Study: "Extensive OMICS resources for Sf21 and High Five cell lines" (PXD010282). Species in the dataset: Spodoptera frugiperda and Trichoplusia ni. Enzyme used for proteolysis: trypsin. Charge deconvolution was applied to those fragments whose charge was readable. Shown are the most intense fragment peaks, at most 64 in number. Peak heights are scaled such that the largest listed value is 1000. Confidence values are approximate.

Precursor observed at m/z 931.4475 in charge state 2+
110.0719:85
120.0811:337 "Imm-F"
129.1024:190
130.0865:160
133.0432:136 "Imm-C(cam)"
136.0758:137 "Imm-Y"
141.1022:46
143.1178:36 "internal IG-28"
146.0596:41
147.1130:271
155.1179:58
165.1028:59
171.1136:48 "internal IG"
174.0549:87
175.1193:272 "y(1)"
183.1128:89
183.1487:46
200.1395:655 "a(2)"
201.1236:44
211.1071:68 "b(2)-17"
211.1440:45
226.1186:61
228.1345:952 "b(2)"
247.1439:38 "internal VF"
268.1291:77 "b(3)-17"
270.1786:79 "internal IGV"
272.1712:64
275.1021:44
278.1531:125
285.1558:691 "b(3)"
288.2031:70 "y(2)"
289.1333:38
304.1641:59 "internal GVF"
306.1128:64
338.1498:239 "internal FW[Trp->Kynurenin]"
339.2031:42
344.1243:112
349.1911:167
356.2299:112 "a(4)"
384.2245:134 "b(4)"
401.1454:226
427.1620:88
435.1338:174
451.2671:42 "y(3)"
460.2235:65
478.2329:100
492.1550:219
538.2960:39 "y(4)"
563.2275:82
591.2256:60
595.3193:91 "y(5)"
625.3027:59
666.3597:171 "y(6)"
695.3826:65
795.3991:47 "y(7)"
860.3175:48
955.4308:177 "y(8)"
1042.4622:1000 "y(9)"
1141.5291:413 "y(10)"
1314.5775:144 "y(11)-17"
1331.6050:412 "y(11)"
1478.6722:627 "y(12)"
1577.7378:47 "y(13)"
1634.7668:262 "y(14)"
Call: NIGVFW[Trp->Kynurenin]VSC[Carbamidomethyl]EAGSYIR [highly likely]
Modified residues: oxidation to kynurenine on W6 and carbamidomethylation on C9 | Elemental formula: C83H124N22O25S | Calculated monoisotopic mass: 1860.8829 Da | Precursor error: -1.3 ppm | Explained intensity: 71% | Backbone bonds with an ion: 14 of 15 | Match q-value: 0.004 | Precursor neutral mass: 1860.880 Da | Order not shown by the fragments: N1-I2